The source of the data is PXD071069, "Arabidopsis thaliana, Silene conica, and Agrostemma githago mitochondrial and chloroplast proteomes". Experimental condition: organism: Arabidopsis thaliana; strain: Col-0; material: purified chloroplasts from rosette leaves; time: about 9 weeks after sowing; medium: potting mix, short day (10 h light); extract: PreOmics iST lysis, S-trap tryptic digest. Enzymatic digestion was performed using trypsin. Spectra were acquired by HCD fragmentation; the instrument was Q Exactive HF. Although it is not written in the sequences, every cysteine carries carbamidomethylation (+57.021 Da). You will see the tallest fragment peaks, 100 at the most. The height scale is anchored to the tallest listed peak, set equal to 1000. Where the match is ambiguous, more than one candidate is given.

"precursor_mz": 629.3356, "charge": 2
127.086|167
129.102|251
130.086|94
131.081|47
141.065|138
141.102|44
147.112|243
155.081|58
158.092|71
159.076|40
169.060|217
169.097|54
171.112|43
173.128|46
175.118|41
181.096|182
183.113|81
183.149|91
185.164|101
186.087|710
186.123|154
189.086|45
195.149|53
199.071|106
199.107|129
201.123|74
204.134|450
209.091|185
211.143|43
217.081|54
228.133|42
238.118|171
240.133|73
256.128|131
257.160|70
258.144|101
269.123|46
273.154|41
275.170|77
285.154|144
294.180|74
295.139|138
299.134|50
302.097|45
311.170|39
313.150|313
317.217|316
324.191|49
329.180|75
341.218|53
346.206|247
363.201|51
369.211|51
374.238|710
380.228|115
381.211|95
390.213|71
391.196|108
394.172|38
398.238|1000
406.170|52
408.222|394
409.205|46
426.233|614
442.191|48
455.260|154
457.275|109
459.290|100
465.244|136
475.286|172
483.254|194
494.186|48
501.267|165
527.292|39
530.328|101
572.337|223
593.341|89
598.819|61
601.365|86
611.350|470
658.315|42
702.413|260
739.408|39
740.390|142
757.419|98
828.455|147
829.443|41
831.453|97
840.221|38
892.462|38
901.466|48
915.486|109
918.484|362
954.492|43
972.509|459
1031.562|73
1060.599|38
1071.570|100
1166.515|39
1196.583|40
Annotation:
| m/z | ion |
|---|---|
| 147.11 | y1 |
| 275.17 | y2 |
| 346.21 | y3 |
| 459.29 | y4 |
| 530.33 | y5 |
| 601.37 | y6 |
| 702.41 | y7 |
| 831.45 | y8 |
| 918.48 | y9 |
| 1031.56 | y10 |
| 129.10 | y1-H2O |
| 130.09 | y1-NH3 |
| 257.16 | y2-H2O |
| 258.14 | y2-NH3 |
| 329.18 | y3-NH3 |
| 901.47 | y9-NH3 |
| 209.09 | b2-H2O |
| 409.21 | b4-H2O |
| 199.11 | a2 |
Best hit: EPISETAALAQK (very strong)
Molecular formula: C54H92N14O20
Theoretical neutral mass: 1256.6612 Da
Mass error: -3.6 ppm
Matched intensity: 19%